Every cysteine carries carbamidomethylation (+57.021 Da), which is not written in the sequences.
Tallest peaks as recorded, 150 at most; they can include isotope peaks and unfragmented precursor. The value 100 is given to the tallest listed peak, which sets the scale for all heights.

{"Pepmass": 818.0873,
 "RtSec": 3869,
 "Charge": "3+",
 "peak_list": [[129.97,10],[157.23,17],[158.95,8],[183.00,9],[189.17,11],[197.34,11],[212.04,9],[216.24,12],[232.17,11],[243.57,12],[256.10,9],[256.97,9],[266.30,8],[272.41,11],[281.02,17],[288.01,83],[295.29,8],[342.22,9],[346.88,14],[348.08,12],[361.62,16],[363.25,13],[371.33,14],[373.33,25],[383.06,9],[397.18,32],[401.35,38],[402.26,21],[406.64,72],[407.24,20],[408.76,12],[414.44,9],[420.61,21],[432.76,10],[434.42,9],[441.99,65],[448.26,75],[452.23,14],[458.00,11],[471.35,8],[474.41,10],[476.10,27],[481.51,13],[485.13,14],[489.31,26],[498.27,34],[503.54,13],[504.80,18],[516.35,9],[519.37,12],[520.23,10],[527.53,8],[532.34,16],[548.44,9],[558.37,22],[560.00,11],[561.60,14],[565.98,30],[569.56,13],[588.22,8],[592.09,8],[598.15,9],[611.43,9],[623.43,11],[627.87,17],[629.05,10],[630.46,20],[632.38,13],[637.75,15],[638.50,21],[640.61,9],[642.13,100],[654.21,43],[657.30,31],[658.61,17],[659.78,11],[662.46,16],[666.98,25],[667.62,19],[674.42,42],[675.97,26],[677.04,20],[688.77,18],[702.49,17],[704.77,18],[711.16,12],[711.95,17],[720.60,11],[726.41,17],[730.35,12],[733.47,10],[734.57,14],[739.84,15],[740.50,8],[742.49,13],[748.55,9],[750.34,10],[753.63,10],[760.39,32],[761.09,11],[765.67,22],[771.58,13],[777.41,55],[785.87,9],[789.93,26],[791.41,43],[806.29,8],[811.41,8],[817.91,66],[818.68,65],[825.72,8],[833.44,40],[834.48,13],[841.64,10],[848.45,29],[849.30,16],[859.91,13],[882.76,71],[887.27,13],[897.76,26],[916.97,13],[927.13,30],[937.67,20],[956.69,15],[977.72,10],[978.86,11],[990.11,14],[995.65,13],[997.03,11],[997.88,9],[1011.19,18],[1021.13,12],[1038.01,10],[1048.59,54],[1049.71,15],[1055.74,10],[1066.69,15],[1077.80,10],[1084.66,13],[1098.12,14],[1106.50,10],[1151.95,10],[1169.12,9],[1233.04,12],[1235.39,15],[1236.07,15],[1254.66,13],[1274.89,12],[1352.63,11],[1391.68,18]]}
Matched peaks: 448.26 is y4+, 662.46 is y6+ +TI, 733.47 is y7+ +A, 785.87 is y15++, 740.50 is b8+, 811.41 is b9+ +A, 406.64 is b9++, 441.99 is b10++ +A, 995.65 is b11+ +L, 498.27 is b11++, 1066.69 is b12+ +A, 1084.66 is y10+ or y22++
Best hit: GRASPASLAALANTSYSTATISADR, probability 90%
Calculated monoisotopic mass: 2451.2354 Da | Precursor mass error: +1.9 ppm | Bond coverage: 8 of 24 | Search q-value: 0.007 | Measured neutral mass: 2451.240 Da | Residues the ladder does not order: G1-L8, N13-T18, T20-I21, S22-R25

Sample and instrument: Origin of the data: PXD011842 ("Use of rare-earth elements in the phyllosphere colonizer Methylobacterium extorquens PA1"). Biological source: Methylorubrum extorquens PA1. Sample conditions: strain: PA1; material: bacterial cells. Protein digestion was performed with trypsin. Spectra from Orbitrap Fusion, fragmentation method HCD. Low-resolution MS/MS; allow 0.5 m/z on fragment masses.